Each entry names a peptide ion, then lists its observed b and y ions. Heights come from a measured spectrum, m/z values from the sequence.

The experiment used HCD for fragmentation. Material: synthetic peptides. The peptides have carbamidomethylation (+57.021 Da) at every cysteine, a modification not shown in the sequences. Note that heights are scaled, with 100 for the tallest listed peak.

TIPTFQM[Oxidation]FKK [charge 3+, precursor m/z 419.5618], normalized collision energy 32
147.113 / 79 = y1;
215.139 / 100 = b2;
275.208 / 44 = y2;
349.189 / 4 = y5²⁺;
422.276 / 72 = y3;
422.723 / 24 = y6²⁺;
473.247 / 45 = y7²⁺;
521.773 / 95 = y8²⁺;
569.312 / 38 = y4;
697.370 / 41 = y5;
844.439 / 83 = y6;
945.486 / 79 = y7

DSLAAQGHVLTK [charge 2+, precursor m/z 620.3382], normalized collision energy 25
147.113 / 22 = y1;
203.066 / 26 = b2;
248.160 / 36 = y2;
316.150 / 62 = b3;
361.245 / 28 = y3;
387.187 / 60 = b4;
427.248 / 18 = y8²⁺;
440.220 / 12 = b9²⁺;
458.225 / 27 = b5;
460.313 / 15 = y4;
462.767 / 56 = y9²⁺;
519.309 / 49 = y10²⁺;
547.285 / 3 = b11²⁺;
562.825 / 27 = y11²⁺;
586.283 / 7 = b6;
597.372 / 13 = y5;
643.305 / 5 = b7;
654.393 / 67 = y6;
780.363 / 11 = b8;
782.452 / 55 = y7;
853.489 / 100 = y8;
879.432 / 15 = b9;
924.526 / 77 = y9;
992.516 / 19 = b10;
1037.610 / 5 = y10;
1093.564 / 14 = b11

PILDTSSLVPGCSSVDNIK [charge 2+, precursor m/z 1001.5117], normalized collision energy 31
147.113 / 2 = y1;
211.144 / 26 = b2;
260.197 / 1 = y2;
324.228 / 10 = b3;
374.240 / 6 = y3;
439.255 / 28 = b4;
489.267 / 7 = y4;
540.303 / 8 = b5;
588.335 / 3 = y5;
627.335 / 5 = b6;
675.367 / 5 = y6;
714.367 / 9 = b7;
762.399 / 3 = y7;
827.451 / 7 = b8;
922.430 / 3 = y8;
926.519 / 7 = b9;
979.451 / 5 = y9;
1076.504 / 100 = y10;
1175.573 / 17 = y11;
1288.657 / 5 = y12;
1375.689 / 5 = y13;
1462.721 / 4 = y14;
1563.768 / 3 = y15;
1678.795 / 2 = y16;
1791.879 / 1 = y17